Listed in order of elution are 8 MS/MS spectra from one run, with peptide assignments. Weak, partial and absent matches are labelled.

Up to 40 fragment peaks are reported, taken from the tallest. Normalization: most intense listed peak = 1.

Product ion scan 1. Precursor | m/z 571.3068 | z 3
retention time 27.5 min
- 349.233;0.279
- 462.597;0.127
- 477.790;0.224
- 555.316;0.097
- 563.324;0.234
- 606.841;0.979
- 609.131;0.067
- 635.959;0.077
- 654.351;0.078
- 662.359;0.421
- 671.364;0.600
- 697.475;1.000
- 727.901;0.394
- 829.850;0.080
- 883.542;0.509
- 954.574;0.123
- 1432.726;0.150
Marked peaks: 477.790 (y9++) | 563.324 (y11++) | 606.841 (y12++) | 662.359 (y13-H2O++) | 671.364 (y13++) | 697.475 (y6) | 727.901 (y14++) | 883.542 (y8) | 954.574 (y9)
Best hit: AGELESGNAGEPAKLIR
Reliability: 0.90
Lower-ranked matches: none
Bond coverage: 7 of 16; Residues the ladder does not order: A1-E3, G7-N8, G10-E11, P12-R17

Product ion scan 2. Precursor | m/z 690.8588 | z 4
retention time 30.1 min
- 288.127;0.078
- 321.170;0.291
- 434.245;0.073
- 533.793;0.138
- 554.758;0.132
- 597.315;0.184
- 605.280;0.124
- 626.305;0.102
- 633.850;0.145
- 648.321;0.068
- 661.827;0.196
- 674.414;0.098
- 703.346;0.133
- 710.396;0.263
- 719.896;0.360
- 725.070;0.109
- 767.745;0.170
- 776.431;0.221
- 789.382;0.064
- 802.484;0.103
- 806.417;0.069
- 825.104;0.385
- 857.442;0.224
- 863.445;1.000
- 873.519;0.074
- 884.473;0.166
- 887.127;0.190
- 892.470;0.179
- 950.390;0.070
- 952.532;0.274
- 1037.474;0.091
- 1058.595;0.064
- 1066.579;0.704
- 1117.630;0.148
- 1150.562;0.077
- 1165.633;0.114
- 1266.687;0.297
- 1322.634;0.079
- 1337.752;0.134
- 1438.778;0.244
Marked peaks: 434.245 (y3) | 533.793 (y9++) | 597.315 (y4) | 605.280 (b12++) | 633.850 (y11++) | 661.827 (b13++) | 703.346 (b14-H2O++) | 710.396 (y5) | 719.896 (y13++) | 767.745 (y21+++) | 776.431 (y14++) | 789.382 (b16-H2O++) | 825.104 (y23+++) | 863.445 (y24+++) | 887.127 (y25+++) | 950.390 (b10-H2O) | 952.532 (y8) | 1066.579 (y9) | 1165.633 (y10) | 1266.687 (y11) | 1322.634 (b13) | 1438.778 (y13)
Best hit: TADGDEGGKHQLITATVNGGKLYIC[Propionamide]K
Reliability: 0.75
Lower-ranked matches: none

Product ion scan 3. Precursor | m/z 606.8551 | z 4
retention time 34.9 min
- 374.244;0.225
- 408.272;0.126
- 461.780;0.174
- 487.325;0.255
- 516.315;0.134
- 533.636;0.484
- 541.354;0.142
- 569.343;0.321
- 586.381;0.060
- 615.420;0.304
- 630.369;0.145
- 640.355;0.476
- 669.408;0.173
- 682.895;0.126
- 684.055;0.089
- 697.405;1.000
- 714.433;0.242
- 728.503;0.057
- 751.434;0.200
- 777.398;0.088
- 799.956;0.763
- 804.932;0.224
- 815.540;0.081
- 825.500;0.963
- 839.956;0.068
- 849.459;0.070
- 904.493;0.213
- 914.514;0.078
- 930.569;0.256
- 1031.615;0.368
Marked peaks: 374.244 (y4) | 408.272 (y8++) | 461.780 (b8++) | 487.325 (y5) | 516.315 (y10++) | 533.636 (y15+++) | 569.343 (b5) | 615.420 (y6) | 630.369 (y12++) | 640.355 (b11++) | 669.408 (a6) | 684.055 (b18+++) | 697.405 (b6) | 728.503 (y7) | 751.434 (y14++) | 799.956 (y15++) | 804.932 (b14++) | 815.540 (y8) | 825.500 (b7) | 930.569 (y9) | 1031.615 (y10)
Best hit: AIREVQKPLEDITDSLKIAGVK selected as M+1
Reliability: 0.99
Lower-ranked matches: none
Bond coverage: 13 of 21; Residues the ladder does not order: A1-V5, L9-E10, A19-K22

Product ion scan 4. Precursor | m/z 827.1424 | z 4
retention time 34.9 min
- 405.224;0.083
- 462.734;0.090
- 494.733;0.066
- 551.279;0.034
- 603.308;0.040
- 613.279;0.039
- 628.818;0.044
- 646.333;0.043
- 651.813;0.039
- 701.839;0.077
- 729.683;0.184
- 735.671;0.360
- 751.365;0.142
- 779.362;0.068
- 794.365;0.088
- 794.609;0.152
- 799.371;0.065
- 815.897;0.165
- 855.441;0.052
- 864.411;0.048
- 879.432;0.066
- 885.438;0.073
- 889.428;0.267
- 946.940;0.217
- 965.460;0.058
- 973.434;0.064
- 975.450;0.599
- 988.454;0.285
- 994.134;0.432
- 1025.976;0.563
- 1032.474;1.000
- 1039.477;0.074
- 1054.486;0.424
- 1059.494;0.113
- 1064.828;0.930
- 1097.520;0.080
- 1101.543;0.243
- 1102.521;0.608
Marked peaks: 405.224 (y6++) | 462.734 (y7++) | 551.279 (b10++) | 701.839 (y11++) | 735.671 (y19+++) | 751.365 (y12++) | 815.897 (y13++) | 889.428 (y14++) | 946.940 (y15++) | 975.450 (y16++) | 994.134 (y26+++) | 1025.976 (y17++) | 1032.474 (y27+++) | 1039.477 (y8) | 1054.486 (y18++) | 1064.828 (y28+++) | 1101.543 (b10) | 1102.521 (precursor+++)
Best hit: LPDSFRPSSNPGTGDFEVTYVDDTM[Dioxidation]RITR
Reliability: 0.80
Lower-ranked matches: none

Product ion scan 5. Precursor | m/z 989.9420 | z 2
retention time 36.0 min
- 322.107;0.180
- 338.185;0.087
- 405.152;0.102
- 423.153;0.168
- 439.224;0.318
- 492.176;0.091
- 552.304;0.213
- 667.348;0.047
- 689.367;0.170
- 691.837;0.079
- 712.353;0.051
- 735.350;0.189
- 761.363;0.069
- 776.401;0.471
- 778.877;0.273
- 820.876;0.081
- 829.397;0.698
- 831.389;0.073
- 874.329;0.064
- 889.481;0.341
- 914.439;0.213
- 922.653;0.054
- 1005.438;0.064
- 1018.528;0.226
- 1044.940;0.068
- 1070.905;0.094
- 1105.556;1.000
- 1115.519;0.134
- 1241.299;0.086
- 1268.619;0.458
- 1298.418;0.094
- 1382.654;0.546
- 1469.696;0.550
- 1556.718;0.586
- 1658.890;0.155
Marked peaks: 322.107 (b3) | 338.185 (int LSH) | 423.153 (b4) | 439.224 (y3) | 492.176 (b5-H2O) | 552.304 (y4) | 689.367 (y5) | 691.837 (y11++) | 735.350 (y12++) | 776.401 (y6) | 778.877 (y13++) | 820.876 (y14-NH3++) | 829.397 (y14++) | 874.329 (b8) | 889.481 (y7) | 914.439 (y16++) | 1018.528 (y8) | 1105.556 (y9) | 1268.619 (y10) | 1382.654 (y11) | 1469.696 (y12) | 1556.718 (y13)
Best hit: C[Trioxidation]GLTSSNYSELSHLYEK
Reliability: 0.90
Lower-ranked matches: none
Bond coverage: 13 of 16; Residues the ladder does not order: G2-L3, Y15-K17

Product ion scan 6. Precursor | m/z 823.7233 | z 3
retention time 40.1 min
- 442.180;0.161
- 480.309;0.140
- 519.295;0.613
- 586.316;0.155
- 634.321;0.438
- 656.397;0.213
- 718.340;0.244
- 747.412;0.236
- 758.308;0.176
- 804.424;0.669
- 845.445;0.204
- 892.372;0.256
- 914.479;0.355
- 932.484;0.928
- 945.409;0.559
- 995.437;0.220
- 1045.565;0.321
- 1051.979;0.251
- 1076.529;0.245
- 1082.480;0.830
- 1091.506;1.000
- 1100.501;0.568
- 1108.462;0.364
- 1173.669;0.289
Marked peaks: 480.309 (b5) | 519.295 (y5) | 634.321 (y6) | 747.412 (y7) | 804.424 (y8) | 914.479 (y9-H2O) | 932.484 (y9) | 995.437 (y18++) | 1051.979 (y19++) | 1091.506 (y20-H2O++) | 1100.501 (y20++)
Best hit: GLVPLVGSNNESWC[Carbamidomethyl]QGLDGLSSR plus an aluminium ion in place of three protons (+23.958 Da), site not determined
Reliability: 0.40
Lower-ranked matches: none

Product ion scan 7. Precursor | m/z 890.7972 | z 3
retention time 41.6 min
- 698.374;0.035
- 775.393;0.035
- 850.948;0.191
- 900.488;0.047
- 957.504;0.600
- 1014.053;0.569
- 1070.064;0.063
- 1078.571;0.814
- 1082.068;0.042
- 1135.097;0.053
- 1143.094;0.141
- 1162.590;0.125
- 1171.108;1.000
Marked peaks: 850.948 (y14++) | 900.488 (y15++) | 957.504 (y16++) | 1014.053 (y17++) | 1070.064 (y18-NH3++) | 1078.571 (y18++) | 1162.590 (y20-NH3++) | 1171.108 (y20++)
Best hit: DTLGQEINVTC[Carbamidomethyl]EVQQLLGNNR[Methyl]VR
Reliability: 0.20
Lower-ranked matches: DTLGQEINVTC[Carbamidomethyl]E[Methyl]VQQLLGNNRVR 0.15
These differ only in where the modification sits.

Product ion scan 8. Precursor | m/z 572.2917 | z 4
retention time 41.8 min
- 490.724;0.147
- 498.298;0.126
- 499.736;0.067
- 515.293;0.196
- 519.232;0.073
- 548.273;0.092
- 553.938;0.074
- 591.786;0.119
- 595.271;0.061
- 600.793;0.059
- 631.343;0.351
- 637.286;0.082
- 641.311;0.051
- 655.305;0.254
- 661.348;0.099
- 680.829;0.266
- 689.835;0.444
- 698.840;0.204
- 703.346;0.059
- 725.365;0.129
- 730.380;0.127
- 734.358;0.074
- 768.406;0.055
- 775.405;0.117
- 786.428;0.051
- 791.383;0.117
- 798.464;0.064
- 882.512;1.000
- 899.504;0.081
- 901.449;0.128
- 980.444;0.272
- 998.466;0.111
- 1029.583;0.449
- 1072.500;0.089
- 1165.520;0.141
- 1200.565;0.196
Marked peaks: 498.298 (b5) | 499.736 (y8-NH3++) | 637.286 (y5-H2O) | 655.305 (y5) | 661.348 (b6) | 775.405 (b7) | 901.449 (y7) | 998.466 (y8-NH3) | 1072.500 (y9)
Best hit: IVLDGYNAPVTAGNFVDLVER and an aluminium ion in place of three protons (+23.958 Da), position not fixed by the fragments
Reliability: 0.40
Lower-ranked matches: none

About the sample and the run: Species of origin: Arabidopsis thaliana. Recorded for this sample: strain: Col-0; time: 2.5 weeks growth; medium: soil, 16 hour photoperiod. Digestion of the proteins employed trypsin. The measurements were made on Q Exactive.